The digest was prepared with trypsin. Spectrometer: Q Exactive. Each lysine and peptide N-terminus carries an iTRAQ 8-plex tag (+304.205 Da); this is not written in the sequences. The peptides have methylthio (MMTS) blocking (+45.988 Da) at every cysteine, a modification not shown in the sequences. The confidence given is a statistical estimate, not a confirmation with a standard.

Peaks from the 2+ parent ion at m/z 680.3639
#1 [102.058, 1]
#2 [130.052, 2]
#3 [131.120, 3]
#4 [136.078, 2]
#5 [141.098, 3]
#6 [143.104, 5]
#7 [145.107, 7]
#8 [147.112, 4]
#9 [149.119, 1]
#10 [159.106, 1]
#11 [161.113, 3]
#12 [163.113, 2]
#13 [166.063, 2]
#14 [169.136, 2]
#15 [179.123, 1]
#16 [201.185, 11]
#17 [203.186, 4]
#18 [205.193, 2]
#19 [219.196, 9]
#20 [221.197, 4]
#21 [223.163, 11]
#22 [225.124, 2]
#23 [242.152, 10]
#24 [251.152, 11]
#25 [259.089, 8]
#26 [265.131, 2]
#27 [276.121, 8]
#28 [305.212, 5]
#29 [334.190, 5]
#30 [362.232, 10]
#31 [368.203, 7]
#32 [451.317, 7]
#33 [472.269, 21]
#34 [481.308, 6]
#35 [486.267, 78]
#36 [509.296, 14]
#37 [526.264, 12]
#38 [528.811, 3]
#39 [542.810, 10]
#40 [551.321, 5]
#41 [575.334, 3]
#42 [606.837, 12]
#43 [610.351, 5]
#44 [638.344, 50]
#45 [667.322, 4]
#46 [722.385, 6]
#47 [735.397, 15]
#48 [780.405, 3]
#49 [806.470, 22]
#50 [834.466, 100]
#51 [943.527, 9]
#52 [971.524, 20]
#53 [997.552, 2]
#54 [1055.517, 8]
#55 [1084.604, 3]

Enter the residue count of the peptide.
It has 9 residues.

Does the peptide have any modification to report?
Modifications to report: none.

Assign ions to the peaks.
276.121 -> y2; 526.264 -> y4; 722.385 -> y6; 362.232 -> b1; 509.296 -> b2; 638.344 -> b3; 735.397 -> b4; 834.466 -> b5; 971.524 -> b6; 486.267 -> b6 2+; 1084.604 -> b7; 542.810 -> b7 2+; 606.837 -> b8 2+; 130.052 -> y1-H2O; 259.089 -> y2-NH3; 481.308 -> a2; 610.351 -> a3; 806.470 -> a5; 943.527 -> a6; 242.152 -> internal-IQ; 251.152 -> internal-HI; 334.190 -> internal-PVH; 575.334 -> internal-PVHIQ; 305.212 -> intact tag

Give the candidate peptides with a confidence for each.
- GFEPVHIQE (very strong, 99%)

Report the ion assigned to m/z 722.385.
For m/z 722.385, the assignment is y6: the last 6 residues (PVHIQE), charge 1+.

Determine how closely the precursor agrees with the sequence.
Calculated m/z: 680.3641; error: -0.3 ppm.

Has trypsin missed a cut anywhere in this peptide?
No missed sites.